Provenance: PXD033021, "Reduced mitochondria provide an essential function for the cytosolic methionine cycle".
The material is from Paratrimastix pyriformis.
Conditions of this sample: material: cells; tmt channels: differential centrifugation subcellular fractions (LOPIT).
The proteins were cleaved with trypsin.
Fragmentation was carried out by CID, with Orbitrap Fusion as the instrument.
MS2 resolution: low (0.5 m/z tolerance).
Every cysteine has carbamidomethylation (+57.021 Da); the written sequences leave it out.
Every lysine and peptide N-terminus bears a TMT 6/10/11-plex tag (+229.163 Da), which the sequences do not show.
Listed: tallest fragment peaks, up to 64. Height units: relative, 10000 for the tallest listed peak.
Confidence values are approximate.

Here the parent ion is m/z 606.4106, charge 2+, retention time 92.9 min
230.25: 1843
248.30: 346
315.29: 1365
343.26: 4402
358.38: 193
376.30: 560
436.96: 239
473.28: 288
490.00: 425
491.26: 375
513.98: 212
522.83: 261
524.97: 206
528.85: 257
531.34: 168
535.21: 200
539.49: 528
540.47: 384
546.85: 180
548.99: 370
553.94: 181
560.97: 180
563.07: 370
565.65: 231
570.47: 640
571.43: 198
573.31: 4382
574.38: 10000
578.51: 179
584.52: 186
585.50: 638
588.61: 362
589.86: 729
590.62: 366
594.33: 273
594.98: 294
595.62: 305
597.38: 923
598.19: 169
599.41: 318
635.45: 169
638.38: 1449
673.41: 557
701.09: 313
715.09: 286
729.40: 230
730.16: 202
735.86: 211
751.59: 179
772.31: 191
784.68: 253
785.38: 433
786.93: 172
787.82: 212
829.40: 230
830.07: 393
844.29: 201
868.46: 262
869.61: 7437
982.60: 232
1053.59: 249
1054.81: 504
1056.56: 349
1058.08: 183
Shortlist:
1. LPVVPTK: confident, 98%
Mods: only the fixed ones; Molecular formula: C52[13C]8H104N10[15N]2O13; Theoretical neutral mass: 1210.8055 Da; Precursor mass error: +1.0 ppm; Protein's organism: Paratrimastix pyriformis; Neutral mass: 1210.807 Da
Annotation:
  315.29 a(1)
  343.26 b(1)
  376.30 y(1)
  539.49 b(3)
  574.38 y(3)
  597.38 precursor-H2O^2
  638.38 b(4)
  673.41 y(4)
  869.61 y(6)